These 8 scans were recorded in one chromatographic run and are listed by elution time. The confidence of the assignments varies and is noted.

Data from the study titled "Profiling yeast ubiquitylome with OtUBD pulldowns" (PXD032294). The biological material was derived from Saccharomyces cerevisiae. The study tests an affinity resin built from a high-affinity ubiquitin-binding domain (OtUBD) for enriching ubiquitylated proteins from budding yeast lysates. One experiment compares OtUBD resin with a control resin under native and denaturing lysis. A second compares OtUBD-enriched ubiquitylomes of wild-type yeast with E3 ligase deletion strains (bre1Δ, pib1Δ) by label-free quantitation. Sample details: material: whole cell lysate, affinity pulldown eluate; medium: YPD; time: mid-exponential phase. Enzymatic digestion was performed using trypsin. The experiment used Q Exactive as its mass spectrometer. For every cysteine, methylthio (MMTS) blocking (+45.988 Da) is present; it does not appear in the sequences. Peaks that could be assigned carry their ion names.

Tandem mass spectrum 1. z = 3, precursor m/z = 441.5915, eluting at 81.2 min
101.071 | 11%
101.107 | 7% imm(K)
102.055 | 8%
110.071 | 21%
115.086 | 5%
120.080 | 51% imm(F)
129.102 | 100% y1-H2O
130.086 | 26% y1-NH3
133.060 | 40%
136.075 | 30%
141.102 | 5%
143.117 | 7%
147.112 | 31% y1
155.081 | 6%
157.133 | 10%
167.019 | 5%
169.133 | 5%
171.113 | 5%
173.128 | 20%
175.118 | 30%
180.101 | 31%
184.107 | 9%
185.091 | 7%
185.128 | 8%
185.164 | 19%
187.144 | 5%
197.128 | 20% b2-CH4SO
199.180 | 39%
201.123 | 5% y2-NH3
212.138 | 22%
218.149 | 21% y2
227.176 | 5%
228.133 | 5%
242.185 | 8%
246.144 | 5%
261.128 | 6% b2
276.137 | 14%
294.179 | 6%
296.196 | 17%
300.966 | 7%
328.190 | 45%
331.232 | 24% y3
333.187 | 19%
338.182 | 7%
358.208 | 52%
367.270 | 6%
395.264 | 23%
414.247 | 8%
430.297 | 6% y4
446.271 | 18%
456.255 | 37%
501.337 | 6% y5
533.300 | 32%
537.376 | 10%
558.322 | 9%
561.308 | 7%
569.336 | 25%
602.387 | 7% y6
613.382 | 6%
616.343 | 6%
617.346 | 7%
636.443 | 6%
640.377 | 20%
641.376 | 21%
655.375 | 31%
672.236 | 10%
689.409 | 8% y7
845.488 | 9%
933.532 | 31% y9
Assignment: IM(+15.99)KPFSTAVLAK picked at isotope +1, 99%
Bonds covered: 9 of 11

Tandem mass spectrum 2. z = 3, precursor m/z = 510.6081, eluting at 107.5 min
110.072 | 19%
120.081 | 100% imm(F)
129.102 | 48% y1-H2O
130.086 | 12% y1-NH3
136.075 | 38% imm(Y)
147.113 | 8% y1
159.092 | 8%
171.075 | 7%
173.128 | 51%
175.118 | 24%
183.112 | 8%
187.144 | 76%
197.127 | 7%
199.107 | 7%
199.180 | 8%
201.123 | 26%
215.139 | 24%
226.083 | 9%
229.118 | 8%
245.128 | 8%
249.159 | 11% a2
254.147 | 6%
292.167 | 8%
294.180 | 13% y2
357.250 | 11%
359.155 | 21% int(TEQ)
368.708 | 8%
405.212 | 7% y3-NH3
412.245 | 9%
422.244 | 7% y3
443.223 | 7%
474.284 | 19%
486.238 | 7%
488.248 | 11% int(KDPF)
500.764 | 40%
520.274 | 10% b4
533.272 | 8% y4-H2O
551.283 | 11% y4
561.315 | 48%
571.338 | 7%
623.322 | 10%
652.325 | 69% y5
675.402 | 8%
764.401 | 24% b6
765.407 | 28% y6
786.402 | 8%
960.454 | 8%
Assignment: LYKDPFITEQFK picked at isotope +1, 99%
Bonds covered: 7 of 11

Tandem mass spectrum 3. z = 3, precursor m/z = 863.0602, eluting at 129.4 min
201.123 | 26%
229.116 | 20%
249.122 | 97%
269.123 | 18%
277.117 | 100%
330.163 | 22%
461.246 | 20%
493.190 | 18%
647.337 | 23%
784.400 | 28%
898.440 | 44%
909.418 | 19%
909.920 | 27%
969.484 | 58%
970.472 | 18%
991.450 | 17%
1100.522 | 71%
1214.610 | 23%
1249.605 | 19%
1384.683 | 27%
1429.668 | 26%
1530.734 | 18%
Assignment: unidentified

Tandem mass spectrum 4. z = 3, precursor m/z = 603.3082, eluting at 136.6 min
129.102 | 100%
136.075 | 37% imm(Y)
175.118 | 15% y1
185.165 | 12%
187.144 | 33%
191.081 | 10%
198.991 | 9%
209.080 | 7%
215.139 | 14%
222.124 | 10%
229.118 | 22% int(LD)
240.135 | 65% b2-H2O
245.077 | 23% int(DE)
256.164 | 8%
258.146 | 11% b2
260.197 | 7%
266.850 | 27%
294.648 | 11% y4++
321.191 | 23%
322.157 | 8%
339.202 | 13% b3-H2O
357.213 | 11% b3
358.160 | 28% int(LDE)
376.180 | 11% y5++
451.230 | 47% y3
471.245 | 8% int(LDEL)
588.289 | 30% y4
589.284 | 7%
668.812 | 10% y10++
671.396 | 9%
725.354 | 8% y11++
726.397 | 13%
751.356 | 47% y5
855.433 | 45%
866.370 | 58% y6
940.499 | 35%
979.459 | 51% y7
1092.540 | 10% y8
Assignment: EKVLDELLDYHFER picked at isotope +2, 99%
Bonds covered: 10 of 13

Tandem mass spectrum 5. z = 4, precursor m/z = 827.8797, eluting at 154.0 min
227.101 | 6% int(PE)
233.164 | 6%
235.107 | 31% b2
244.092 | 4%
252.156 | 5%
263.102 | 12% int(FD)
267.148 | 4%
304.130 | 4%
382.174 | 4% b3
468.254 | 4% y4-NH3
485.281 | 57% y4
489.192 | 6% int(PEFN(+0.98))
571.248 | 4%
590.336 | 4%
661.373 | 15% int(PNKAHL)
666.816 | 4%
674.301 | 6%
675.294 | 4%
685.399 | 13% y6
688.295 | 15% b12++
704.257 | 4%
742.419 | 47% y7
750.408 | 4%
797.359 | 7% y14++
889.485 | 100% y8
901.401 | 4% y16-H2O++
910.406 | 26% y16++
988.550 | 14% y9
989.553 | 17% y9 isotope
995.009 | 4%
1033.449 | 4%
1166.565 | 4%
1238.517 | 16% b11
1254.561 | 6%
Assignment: SFFDESDPNKAHLPEFN(+0.98)GCHVFGSIPVNR picked at isotope +1, 90%
Bonds covered: 11 of 28

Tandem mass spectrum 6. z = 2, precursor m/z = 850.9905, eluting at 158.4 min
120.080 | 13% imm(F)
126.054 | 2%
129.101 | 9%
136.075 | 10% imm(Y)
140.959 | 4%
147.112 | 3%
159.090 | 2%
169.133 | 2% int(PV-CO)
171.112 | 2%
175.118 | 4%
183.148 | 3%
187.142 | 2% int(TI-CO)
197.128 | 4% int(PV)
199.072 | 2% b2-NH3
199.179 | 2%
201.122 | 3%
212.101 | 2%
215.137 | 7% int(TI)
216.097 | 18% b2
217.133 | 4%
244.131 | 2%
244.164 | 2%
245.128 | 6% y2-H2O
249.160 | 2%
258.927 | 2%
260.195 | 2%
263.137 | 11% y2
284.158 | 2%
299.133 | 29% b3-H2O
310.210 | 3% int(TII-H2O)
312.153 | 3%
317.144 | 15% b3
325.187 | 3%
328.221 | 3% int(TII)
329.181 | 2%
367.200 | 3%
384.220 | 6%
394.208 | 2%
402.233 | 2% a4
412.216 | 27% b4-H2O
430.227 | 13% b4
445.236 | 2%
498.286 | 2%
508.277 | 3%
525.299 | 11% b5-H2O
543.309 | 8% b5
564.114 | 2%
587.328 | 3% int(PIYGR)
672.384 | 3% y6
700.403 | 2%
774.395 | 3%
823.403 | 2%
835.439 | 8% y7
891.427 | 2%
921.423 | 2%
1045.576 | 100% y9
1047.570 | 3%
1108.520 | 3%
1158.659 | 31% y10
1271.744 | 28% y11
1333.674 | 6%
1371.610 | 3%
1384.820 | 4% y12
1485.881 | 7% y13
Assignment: SQTIILPIYGRPVPF, 99%
Bonds covered: 8 of 14

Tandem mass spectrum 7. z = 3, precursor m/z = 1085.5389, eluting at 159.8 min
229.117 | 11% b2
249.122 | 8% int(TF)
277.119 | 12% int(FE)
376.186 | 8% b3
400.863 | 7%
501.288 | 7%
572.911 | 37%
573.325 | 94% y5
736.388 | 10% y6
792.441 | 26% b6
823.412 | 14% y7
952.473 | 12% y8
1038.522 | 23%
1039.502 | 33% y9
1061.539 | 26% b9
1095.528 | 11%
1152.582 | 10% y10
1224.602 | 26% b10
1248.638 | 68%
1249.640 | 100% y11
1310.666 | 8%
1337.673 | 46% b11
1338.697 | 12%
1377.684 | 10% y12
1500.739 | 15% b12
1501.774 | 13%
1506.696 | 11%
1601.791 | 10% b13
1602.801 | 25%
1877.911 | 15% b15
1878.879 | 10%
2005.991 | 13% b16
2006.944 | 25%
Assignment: EVFIFRPGDYIYTFEQPISQ(+0.98)SYPESIK, 80% or EVFIFRPGDYIYTFEQPISQSYPESIK picked at isotope +1, 10% or EVFIFRPGDYIYTFEQ(+0.98)PISQSYPESIK, 5%

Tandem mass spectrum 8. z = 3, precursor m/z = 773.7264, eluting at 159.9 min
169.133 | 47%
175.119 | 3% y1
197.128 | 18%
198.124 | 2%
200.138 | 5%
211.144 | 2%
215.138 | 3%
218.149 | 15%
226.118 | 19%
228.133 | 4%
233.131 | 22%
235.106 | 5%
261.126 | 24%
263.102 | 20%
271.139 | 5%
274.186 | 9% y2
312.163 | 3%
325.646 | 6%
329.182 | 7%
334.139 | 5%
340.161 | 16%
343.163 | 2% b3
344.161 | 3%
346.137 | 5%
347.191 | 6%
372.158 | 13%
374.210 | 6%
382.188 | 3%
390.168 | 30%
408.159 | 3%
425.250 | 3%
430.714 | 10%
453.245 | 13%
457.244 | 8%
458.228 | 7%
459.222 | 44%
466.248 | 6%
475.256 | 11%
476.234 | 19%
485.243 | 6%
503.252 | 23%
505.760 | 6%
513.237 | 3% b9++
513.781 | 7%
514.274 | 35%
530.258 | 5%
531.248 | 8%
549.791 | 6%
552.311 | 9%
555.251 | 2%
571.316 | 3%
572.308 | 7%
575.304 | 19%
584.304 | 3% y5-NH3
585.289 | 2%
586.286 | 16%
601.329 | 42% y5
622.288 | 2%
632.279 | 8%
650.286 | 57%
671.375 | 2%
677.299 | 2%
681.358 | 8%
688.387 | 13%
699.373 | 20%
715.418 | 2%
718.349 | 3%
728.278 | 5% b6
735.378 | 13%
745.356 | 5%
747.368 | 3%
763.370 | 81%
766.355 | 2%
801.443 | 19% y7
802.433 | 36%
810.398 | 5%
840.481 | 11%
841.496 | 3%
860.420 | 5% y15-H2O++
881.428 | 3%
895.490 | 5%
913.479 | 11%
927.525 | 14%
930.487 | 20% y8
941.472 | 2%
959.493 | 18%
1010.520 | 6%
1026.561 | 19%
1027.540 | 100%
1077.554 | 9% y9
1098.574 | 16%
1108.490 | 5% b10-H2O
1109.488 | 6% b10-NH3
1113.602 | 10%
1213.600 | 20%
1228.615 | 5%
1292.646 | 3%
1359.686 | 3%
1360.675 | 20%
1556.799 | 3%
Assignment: NDLVHCPSITLFESIPTEVR picked at isotope +3, 75%